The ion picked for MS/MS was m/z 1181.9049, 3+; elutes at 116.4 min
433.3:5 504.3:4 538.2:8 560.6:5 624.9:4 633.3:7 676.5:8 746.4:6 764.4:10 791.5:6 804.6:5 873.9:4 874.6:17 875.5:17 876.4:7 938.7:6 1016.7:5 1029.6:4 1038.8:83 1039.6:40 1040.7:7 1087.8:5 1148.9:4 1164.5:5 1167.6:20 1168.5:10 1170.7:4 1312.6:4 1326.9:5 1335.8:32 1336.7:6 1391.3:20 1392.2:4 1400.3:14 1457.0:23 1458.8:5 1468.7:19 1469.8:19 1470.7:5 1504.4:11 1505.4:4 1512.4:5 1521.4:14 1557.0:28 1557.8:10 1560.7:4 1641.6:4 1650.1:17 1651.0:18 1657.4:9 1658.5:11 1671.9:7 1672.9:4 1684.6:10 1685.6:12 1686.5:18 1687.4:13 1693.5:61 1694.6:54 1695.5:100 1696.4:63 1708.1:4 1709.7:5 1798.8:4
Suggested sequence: (tmtpro)-QAELEYEWDTVELQQEEQARPEYEAR (very high)
PTMs: a TMTpro tag on the N-terminus | Formula: C148[13C]7H232N38[15N]2O55 | Monoisotopic mass: 3542.6762 Da | Precursor mass error: +4.7 ppm | Precursor neutral mass: 3542.693 Da
Identified fragments:
433.3 → b1
504.3 → b2
538.2 → y4
624.9 → y10(2+)
633.3 → b3
764.4 → y6
873.9 → y14(2+)
938.7 → y15(2+)
1029.6 → y17-18(2+)
1038.8 → y17(2+)
1148.9 → b16(2+)
1167.6 → b7
1168.5 → b7 iso1
1312.6 → b19(2+)
1468.7 → b9
1469.8 → b9 iso1
1650.1 → b24(2+)
1685.6 → b25(2+)

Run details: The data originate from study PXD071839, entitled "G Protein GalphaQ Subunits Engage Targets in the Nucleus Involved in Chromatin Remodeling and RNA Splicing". This sample is of Homo sapiens origin. Experimental condition: strain: HEK293A; material: cells; extract: streptavidin pulldown of biotinylated proteins; multiplexed conditions: Galphaq(Q209L)-TurboID, Galphaq(wild type)-TurboID, TurboID-CaaX control. Digestion enzyme: trypsin. MS instrument: Orbitrap Fusion | fragmentation: CID. The fragment scans are low resolution (about ±0.5 m/z).